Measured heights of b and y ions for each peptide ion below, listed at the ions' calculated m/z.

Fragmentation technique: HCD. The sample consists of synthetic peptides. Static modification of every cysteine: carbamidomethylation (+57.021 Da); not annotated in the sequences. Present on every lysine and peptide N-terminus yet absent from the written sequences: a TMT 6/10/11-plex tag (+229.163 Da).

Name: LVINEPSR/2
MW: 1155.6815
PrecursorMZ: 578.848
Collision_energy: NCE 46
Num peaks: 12
175.119 88 y1
262.151 5 y2
343.254 95 b1
359.204 88 y3
442.323 100 b2
488.246 6 y4
555.407 46 b3
602.289 8 y5
669.450 39 b4
715.373 10 y6
798.492 11 b5
814.442 14 y7

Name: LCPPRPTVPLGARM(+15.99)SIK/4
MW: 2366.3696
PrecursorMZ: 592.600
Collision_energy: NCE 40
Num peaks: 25
245.184 2 y2++
343.254 33 b1
376.276 71 y1
427.249 58 b5++
489.360 46 y2
503.285 100 b2
504.297 31 y7++
526.300 13 b7++
548.990 17 b13+++
560.839 2 y8++
575.834 60 b8++
600.338 8 b3
609.366 13 y9++
624.360 8 b9++
658.900 2 y10++
675.715 2 y16+++
680.902 21 b10++
697.390 4 b4
709.413 40 b11++
723.427 6 y4
744.932 33 b12++
757.950 10 y12++
822.982 4 b13++
896.500 2 b14++
996.558 42 b16++

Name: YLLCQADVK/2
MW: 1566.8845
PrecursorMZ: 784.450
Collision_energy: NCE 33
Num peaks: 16
376.276 43 y1
393.234 59 b1
475.344 100 y2
506.318 62 b2
590.371 20 y3
619.402 44 b3
661.408 22 y4
779.432 19 b4
789.467 17 y5
907.491 17 b5
949.497 37 y6
978.528 11 b6
1062.582 27 y7
1093.555 62 b7
1175.666 25 y8
1192.623 14 b8

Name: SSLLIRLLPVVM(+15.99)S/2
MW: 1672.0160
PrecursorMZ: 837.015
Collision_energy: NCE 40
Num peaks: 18
253.085 14 y2
317.202 20 b1
352.154 5 y3
404.234 22 b2
450.297 46 b6++
506.839 20 b7++
517.318 28 b3
548.275 7 y5
563.381 42 b8++
611.908 60 b9++
630.402 76 b4
661.442 100 b10++
710.976 60 b11++
743.486 28 b5
899.588 10 b6
1012.672 5 b7
1125.756 14 b8
1321.877 9 b10

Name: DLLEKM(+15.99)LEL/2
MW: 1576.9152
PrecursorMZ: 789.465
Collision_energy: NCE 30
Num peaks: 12
345.197 27 b1
458.281 17 b2
529.337 23 b5++
571.365 17 b3
602.854 23 b6++
659.396 35 b7++
700.408 23 b4
723.918 100 b8++
878.522 8 y5
1007.564 5 y6
1120.649 6 y7
1233.733 6 y8

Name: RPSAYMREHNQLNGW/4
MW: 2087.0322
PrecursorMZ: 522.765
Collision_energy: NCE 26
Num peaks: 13
205.097 25 y1
262.119 27 y2
376.162 3 y3
453.238 10 b9+++
489.246 1 y4
491.252 9 b10+++
533.939 50 b11+++
571.633 53 b12+++
609.648 96 b13+++
617.304 2 y5
628.655 100 b14+++
736.375 2 b10++
800.404 2 b11++

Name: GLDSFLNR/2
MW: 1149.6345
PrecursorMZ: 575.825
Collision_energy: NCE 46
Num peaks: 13
175.119 63 y1
287.192 24 b1
289.162 11 y2
400.276 16 b2
402.246 5 y3
515.303 100 b3
549.314 5 y4
602.335 78 b4
636.346 53 y5
749.403 26 b5
751.373 5 y6
862.487 3 b6
864.457 2 y7

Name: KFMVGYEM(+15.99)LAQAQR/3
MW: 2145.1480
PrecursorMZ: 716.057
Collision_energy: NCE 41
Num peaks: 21
175.119 72 y1
287.159 3 y5++
294.218 43 b1++
303.178 9 y2
367.752 77 b2++
374.215 15 y3
433.272 100 b3++
482.806 37 b4++
502.273 15 y4
511.317 86 b5++
573.310 37 y5
587.428 25 b1
592.849 48 b6++
657.370 94 b7++
686.394 33 y6
730.888 9 b8++
734.497 17 b2
865.537 19 b3
1021.627 12 b5
1184.690 5 b6
1313.733 5 b7

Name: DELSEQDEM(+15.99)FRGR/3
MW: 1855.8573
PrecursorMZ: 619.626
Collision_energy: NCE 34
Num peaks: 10
232.140 50 y2
341.676 25 y5++
345.197 50 b1
406.198 100 y6++
474.240 75 b2
527.740 25 y8++
587.324 75 b3
674.356 50 b4
803.398 50 b5
1046.484 50 b7

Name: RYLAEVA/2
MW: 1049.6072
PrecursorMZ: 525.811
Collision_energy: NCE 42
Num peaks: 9
189.123 14 y2
367.232 20 b4++
386.271 10 b1
431.753 100 b5++
481.287 8 b6++
549.335 4 b2
662.419 7 b3
733.456 14 b4
862.498 28 b5

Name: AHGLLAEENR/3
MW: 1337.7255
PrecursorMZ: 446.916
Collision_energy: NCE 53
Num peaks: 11
175.119 22 y1
219.637 100 b2++
248.147 11 b3++
289.162 15 y2
301.207 80 b1
418.204 4 y3
438.266 19 b2
495.288 23 b3
547.247 2 y4
608.372 1 b4
618.284 3 y5

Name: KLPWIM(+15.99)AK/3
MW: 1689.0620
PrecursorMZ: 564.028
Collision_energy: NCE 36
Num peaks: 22
294.218 34 b1++
297.678 2 y3++
350.760 73 b2++
354.220 2 y4++
376.276 23 y1
399.286 15 b3++
447.313 38 y2
492.326 100 b4++
495.786 7 y6++
548.868 59 b5++
552.328 2 y7++
587.428 26 b1
594.348 24 y3
622.385 9 b6++
657.904 3 b7++
700.512 21 b2
707.432 14 y4
893.512 4 y5
983.644 10 b4
990.564 12 y6
1096.728 6 b5
1103.648 2 y7